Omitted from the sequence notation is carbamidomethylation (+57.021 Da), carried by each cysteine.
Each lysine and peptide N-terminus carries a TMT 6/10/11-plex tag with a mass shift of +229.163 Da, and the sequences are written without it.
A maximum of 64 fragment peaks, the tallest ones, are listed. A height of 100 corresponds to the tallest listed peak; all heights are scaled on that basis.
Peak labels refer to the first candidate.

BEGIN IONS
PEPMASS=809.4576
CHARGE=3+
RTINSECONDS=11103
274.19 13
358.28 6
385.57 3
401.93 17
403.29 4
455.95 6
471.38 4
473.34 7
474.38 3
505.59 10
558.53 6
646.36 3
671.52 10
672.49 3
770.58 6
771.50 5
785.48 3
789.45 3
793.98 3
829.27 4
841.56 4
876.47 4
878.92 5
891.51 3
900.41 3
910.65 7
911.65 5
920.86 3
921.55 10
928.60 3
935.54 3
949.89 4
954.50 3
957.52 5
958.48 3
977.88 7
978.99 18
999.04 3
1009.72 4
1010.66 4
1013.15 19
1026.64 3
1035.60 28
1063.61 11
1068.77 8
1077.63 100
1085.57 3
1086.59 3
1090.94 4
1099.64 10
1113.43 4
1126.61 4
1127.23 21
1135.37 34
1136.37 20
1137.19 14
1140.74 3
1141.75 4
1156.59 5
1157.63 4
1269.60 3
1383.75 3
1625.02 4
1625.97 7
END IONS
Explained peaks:
- 274.19: y2 +VR
- 403.29: y3 +E
- 646.36: y5 +NE
- 401.93: y6^2+ +R
- 978.99: y18^2+
- 358.28: b1 +Q
- 471.38: b2 +L
- 558.53: b3 +S
- 671.52: b4 +L
- 770.58: b5 +V
- 841.56: b6 +A
- 928.60: b7 +S
- 1140.74: b9 +VL
- 1625.02: b14
- 1126.61: b19^2+
- 785.48: y6-NH3
- 957.52: y8-NH3
- 1085.57: y9-NH3
- 1156.59: y10-NH3
- 910.65: b7-H2O
- 1009.72: b8-H2O
- 672.49: b4 isotope
- 958.48: y8-NH3 isotope
- 1157.63: y10-NH3 isotope
Best match: QLSLVASVLLAQGDRNEEVR, probability 0.99
Modified residues: only the fixed ones
Formula: C101[13C]4H181N30[15N]O34
Theoretical neutral mass: 2425.3492 Da
Cleavages seen: 13 of 19
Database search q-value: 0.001
Source protein: AP-5 complex subunit zeta-1 (AP5Z1, O43299)
Position in protein: 111-130

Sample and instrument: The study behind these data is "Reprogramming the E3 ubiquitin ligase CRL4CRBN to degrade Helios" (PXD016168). Material from Homo sapiens was analysed. The sample: run type: fraction series; strain: Jurkat; material: cells; health: T-cell acute lymphoblastic leukemia cell line; time: 4 hours; tmt channels: vehicle (DMSO) x3, ALV1 1 µM, ALV2 1 µM; fraction: 15. The peptides come from proteins digested with trypsin. Peptides were fragmented with CID and the spectra were recorded on Orbitrap Fusion Lumos. Fragment m/z values are accurate only to about 0.5.